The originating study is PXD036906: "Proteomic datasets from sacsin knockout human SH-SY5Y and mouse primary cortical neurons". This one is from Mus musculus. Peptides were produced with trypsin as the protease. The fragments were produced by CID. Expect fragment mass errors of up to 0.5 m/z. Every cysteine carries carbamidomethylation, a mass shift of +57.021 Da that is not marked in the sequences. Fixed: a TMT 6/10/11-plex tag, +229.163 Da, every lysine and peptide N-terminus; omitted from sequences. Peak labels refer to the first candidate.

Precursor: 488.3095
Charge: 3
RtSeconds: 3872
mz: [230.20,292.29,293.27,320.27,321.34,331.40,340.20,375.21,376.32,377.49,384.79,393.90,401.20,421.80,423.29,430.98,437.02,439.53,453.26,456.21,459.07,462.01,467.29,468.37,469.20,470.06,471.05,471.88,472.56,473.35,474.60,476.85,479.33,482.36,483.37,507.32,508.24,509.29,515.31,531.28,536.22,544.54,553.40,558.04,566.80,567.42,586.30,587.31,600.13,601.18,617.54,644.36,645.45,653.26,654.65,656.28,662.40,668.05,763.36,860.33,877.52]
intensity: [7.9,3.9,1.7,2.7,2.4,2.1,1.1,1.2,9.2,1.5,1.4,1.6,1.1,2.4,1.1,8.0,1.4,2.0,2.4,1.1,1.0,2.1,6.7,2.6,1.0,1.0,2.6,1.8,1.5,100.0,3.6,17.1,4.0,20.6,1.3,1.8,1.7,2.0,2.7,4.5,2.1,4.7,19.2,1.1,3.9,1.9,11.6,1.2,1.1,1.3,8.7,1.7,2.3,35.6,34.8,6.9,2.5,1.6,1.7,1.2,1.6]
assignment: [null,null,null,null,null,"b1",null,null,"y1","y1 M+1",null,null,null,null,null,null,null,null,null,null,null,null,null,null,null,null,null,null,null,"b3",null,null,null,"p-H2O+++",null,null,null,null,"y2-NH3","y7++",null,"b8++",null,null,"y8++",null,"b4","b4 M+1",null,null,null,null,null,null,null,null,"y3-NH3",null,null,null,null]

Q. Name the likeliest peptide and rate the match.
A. TAALPTFRK - 98%

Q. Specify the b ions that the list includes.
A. b1, b3, b4 and b8.

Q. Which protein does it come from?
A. Cell cycle control protein 50A (Tmem30a, Q8VEK0), residues 266 to 274; the same sequence is also encoded elsewhere (other genes: 1).

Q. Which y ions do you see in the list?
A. y1, y7 and y8.

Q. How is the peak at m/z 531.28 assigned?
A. Ion y7++ is the peak at m/z 531.28: the last 7 residues (ALPTFRK), charge 2+.